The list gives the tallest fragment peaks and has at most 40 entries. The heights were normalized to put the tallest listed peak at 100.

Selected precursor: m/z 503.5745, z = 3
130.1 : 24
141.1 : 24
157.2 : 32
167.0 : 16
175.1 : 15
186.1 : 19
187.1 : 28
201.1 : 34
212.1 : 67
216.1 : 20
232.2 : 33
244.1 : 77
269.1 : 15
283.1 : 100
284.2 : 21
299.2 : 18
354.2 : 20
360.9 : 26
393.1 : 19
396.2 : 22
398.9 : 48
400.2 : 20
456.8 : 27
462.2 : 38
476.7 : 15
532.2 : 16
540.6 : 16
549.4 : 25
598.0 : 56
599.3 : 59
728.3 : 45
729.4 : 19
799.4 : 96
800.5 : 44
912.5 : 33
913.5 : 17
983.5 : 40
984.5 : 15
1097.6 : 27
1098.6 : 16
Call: GGEAPNAIAEHTEGR
P(correct): 99%
Chemical formula: C61H97N21O24 | Error: +0.1 ppm | Intensity explained: 63% | Bond coverage: 11 of 14 | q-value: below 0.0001 | From protein: Peptidase M20 domain-containing protein 2 (MSMEG_1679, A0QT17) | Species: Mycolicibacterium smegmatis | Order taken from the database: G1-E3, T12-E13
Peak identities: 157.2 = y1-H2O, 175.1 = y1, 216.1 = a3, 232.2 = y2, 244.1 = b3, 299.2 = b7 2+, 398.9 = y11 3+, 400.2 = y7 2+, 456.8 = y8 2+, 462.2 = y4, 549.4 = y10 2+, 598.0 = y11 2+, 599.3 = y5, 728.3 = y6, 729.4 = y6 M+1, 799.4 = y7, 800.5 = y7 M+1, 912.5 = y8, 913.5 = y8 M+1, 983.5 = y9, 984.5 = y9 M+1, 1097.6 = y10, 1098.6 = y10 M+1

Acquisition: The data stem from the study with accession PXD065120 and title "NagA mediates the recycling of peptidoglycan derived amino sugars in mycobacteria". Sample source (organism): Mycolicibacterium smegmatis. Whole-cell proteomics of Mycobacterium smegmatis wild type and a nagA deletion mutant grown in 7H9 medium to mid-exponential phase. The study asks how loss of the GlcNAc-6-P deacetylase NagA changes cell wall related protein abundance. Conditions of this sample: material: whole cells; medium: Middlebrook 7H9; time: mid-exponential phase (OD600 0.8); genotype: nagA deletion mutant. Enzyme: trypsin. Instrument | Orbitrap Fusion. Fragment m/z values are accurate only to about 0.5.